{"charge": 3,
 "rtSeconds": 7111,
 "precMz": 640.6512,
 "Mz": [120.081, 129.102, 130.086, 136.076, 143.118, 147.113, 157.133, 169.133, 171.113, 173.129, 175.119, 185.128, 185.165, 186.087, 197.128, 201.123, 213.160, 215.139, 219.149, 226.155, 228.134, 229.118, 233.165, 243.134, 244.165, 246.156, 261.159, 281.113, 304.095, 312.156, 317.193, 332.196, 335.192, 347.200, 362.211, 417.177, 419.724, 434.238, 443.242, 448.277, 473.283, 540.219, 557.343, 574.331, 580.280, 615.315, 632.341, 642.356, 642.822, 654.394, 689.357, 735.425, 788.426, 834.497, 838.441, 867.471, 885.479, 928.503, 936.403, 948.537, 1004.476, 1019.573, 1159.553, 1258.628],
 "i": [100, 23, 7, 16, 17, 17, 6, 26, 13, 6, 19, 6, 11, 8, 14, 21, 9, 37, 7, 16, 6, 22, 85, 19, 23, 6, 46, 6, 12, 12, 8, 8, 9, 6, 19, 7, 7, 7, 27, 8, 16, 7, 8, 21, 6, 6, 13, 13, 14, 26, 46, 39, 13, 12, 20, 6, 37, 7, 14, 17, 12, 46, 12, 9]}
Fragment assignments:
| m/z | ion |
|---|---|
| 175.119 | y1 +R |
| 246.156 | y2 +A |
| 317.193 | y3 +A |
| 473.283 | y5 +GV |
| 574.331 | y6 +T |
| 689.357 | y7 +D |
| 788.426 | y8 +V |
| 885.479 | y9 +P |
| 443.242 | y9++ |
| 171.113 | b2 +GL |
| 936.403 | b9 |
| 867.471 | y9-H2O |
| 434.238 | y9-H2O++ |
| 143.118 | a2 |
| 228.134 | GVA internal |
| 312.156 | DVP internal |
Interpretation: GLLSDSM(ox)TDVPVDTGVAAR, 99%
PTMs: oxidation on M7 | Molecular formula: C79H134N22O31S | Calculated mass: 1918.9306 Da | Bond coverage: 10 of 18 | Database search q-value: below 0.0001 | Protein's organism: Homo sapiens

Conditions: In terms of species, the sample is from Homo sapiens. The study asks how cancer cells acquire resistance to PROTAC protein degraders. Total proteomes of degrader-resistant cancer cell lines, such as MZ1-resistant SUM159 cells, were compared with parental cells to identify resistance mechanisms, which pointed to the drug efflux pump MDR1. Sample conditions: strain: SUM159; material: cancer cells; resistance: MZ1-resistant; extract: total proteome. Digestion was done with trypsin. Fragmentation by HCD.